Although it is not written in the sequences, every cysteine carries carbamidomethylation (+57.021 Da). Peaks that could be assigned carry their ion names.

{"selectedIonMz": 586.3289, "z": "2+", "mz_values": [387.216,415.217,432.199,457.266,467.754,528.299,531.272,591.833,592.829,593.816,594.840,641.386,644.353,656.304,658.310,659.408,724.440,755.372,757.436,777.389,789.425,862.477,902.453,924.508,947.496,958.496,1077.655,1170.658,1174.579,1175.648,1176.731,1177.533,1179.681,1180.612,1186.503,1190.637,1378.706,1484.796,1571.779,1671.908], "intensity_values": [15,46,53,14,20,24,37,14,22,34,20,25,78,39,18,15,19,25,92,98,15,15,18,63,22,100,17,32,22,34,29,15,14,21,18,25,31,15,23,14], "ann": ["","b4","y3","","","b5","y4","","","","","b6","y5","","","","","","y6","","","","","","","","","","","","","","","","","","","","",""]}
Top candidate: ISDVLLVPCR
Certainty: very likely, 90%
Chemical formula: C51H90N14O15S | Calculated monoisotopic mass: 1170.6431 Da | Mass error: +0.1 ppm | Bonds covered: 4 of 9

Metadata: This one is from Mus musculus. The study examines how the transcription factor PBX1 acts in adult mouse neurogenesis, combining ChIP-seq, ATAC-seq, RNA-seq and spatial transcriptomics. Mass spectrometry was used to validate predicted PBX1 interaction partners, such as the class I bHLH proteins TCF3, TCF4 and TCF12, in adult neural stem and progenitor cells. The sample was digested using trypsin. Instrument of acquisition: timsTOF Pro 2. The software merged each recognised isotope cluster into one peak at charge 1.